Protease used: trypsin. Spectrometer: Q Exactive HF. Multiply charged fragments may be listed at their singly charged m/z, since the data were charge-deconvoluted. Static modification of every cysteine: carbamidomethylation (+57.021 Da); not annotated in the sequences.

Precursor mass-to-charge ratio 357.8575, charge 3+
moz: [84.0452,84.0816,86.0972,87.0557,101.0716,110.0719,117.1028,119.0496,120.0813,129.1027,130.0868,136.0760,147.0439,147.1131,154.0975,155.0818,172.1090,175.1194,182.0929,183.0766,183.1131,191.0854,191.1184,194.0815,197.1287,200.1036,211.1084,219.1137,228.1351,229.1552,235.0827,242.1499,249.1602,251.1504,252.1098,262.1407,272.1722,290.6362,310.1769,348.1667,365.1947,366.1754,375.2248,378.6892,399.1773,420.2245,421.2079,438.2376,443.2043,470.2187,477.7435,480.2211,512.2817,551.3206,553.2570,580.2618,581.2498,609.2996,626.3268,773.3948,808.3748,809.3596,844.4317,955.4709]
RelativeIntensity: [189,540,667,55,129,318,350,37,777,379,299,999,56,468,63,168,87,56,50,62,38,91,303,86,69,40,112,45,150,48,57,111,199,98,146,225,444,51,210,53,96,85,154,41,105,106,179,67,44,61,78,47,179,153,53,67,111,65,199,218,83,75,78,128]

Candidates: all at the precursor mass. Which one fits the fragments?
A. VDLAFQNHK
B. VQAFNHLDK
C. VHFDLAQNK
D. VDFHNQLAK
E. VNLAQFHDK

Which one? B, VQAFNHLDK. How many b and y ions does each candidate match? 1 for A, 8 for B, 1 for C, 1 for D and 3 for E.

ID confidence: 99%
Fragment ions:
147.1131	y1
262.1407	y2
375.2248	y3
512.2817	y4
626.3268	y5
773.3948	y6
844.4317	y7
228.1351	b2
129.1027	y1-H2O
130.0868	y1-NH3
609.2996	y5-NH3
378.6892	y6-NH3++
955.4709	y8-NH3
477.7435	y8-H2O++
211.1084	b2-NH3
365.1947	internal NHL
366.1754	internal HLD
399.1773	internal FNH
470.2187	internal AFNH
480.2211	internal NHLD
84.0452	immonium Q-NH3
84.0816	immonium K-NH3
86.0972	immonium L/I
87.0557	immonium N
101.0716	immonium Q
110.0719	immonium H
120.0813	immonium F